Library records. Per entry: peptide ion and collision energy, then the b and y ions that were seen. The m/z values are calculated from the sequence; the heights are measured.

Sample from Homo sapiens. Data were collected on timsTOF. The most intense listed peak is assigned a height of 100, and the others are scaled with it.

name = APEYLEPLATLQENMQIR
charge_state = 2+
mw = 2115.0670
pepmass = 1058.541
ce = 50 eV
m/z,Intensity,assignment
298.140,58,b3
416.262,7,y3
461.203,100,b4
547.302,22,y4
574.287,78,b5
661.345,42,y5
703.330,30,b6
790.388,57,y6
913.467,42,b8
918.446,46,y7
984.504,42,b9
1031.530,30,y8
1132.578,32,y9
1203.615,40,y10
1316.699,59,y11
1413.752,20,y12

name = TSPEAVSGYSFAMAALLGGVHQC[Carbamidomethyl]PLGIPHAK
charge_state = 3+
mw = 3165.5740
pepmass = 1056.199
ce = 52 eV
m/z,Intensity,assignment
415.182,34,b4
452.262,40,y4
486.219,60,b5
707.375,97,y13++
729.341,50,b8
832.504,100,y8
985.527,59,y19++
1219.627,67,y23++
1248.138,77,y24++
1341.188,91,y26++
1356.720,24,y12
1470.763,51,y14

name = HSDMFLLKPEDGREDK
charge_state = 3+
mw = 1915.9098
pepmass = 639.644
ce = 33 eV
m/z,Intensity,assignment
340.125,29,b3
473.217,57,y8++
535.279,56,b9++
537.265,100,y9++
547.283,38,y4
604.305,56,y5
618.234,63,b5
719.332,42,y6
723.883,65,y12++
731.318,33,b6
844.402,62,b7
848.374,46,y7
945.427,40,y8
1073.522,28,y9
1186.606,35,y10

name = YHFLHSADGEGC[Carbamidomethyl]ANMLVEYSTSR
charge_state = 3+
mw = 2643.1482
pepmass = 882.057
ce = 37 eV
m/z,Intensity,assignment
301.130,40,b2
363.199,30,y3
450.231,14,y4
477.748,75,y8++
543.268,53,y9++
561.282,27,b4
579.254,56,b10++
600.290,19,y10++
613.294,41,y5
687.780,64,b12++
698.341,40,b5
723.299,62,b13++
742.337,53,y6
780.320,46,b14++
785.373,24,b6
837.367,59,y15++
841.405,100,y7
845.840,56,b15++
902.383,24,b16++
954.489,42,y8
971.437,54,b8
1016.438,31,b18++
1042.444,30,y19++
1085.530,36,y9
1214.522,38,b11
1270.610,28,y11

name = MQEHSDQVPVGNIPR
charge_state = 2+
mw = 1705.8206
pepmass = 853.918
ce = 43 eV
m/z,Intensity,assignment
260.106,43,b2
272.172,26,y2
385.256,36,y3
389.149,34,b3
499.299,32,y4
526.208,77,b4
556.320,32,y5
613.240,25,b5
728.267,19,b6
752.441,100,y7
851.510,45,y8
856.325,75,b7
955.394,95,b8
979.568,18,y9
1094.595,20,y10
1151.515,22,b10
1181.627,17,y11
1318.686,23,y12
1435.663,29,b13
1447.729,4,y13

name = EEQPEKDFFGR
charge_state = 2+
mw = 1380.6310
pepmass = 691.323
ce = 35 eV
m/z,Intensity,assignment
387.151,43,b3
526.277,54,y4
613.246,68,b5
641.304,50,y5
769.399,100,y6
898.442,51,y7
995.495,79,y8
1207.527,44,b10

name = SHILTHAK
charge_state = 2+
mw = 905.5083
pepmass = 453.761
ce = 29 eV
m/z,Intensity,assignment
225.098,70,b2
338.182,96,b3
355.209,45,y3
451.266,100,b4
456.257,27,y4
552.314,61,b5
569.341,43,y5
682.425,84,y6
689.373,29,b6
760.410,57,b7

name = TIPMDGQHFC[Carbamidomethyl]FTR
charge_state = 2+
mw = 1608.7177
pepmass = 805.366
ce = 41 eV
m/z,Intensity,assignment
423.235,100,y3
583.266,73,y4
730.334,56,y5
867.393,64,y6
995.452,60,y7
1027.467,72,b9
1052.473,86,y8
1167.500,57,y9
1298.541,29,y10
1395.593,27,y11

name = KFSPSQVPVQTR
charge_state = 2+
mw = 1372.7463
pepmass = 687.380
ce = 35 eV
m/z,Intensity,assignment
363.203,52,b3
547.287,53,b5
600.346,55,y5
675.346,55,b6
699.415,100,y6
827.473,31,y7
914.505,79,y8
1011.558,45,y9
1098.594,43,b10
1245.659,41,y11

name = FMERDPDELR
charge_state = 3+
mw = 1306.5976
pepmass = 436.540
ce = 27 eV
m/z,Intensity,assignment
288.203,8,y2
417.246,27,y3
450.730,29,y7++
515.252,70,y8++
532.273,25,y4
564.260,16,b4
580.772,100,y9++
629.325,33,y5
679.287,16,b5
744.352,34,y6

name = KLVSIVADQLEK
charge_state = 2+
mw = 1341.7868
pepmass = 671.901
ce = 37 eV
m/z,Intensity,assignment
242.186,52,b2
389.239,100,y3
517.298,9,y4
541.371,80,b5
632.325,63,y5
703.362,35,y6
802.430,69,y7
826.503,72,b8
915.515,53,y8
954.562,37,b9
1002.547,32,y9
1101.615,65,y10
1196.688,57,b11
1214.699,50,y11

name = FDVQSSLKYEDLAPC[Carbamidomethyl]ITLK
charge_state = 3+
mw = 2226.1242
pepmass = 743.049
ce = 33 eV
m/z,Intensity,assignment
263.103,70,b2
366.210,68,y6++
401.728,33,y7++
474.329,66,y4
490.230,45,b4
577.262,96,b5
580.305,52,y10++
634.359,45,y5
656.806,39,b11++
661.837,55,y11++
713.348,62,b12++
725.884,90,y12++
731.412,49,y6
748.867,100,b13++
777.378,78,b7
802.449,10,y7
825.942,80,y14++
869.458,63,y15++
915.533,43,y8
933.487,37,y16++
933.951,84,b16++
983.022,35,y17++
1030.560,20,y9
1040.535,48,y18++
1041.017,22,b18++
1197.579,42,b10

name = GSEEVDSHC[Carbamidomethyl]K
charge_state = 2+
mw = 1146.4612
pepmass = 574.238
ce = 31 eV
m/z,Intensity,assignment
307.143,71,y2
403.146,74,b4
444.202,43,y3
502.214,32,b5
531.234,61,y4
646.261,100,y5
745.330,50,y6
841.332,25,b8
874.372,73,y7
1001.363,21,b9
1003.415,8,y8

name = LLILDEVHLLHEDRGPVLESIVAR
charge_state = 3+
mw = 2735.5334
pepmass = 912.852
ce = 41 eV
m/z,Intensity,assignment
545.341,94,y5
598.859,98,y11++
697.413,58,b6
886.536,58,y8
933.540,30,b8
971.037,100,y17++
1046.625,66,b9
1142.606,61,y20++
1199.148,34,y21++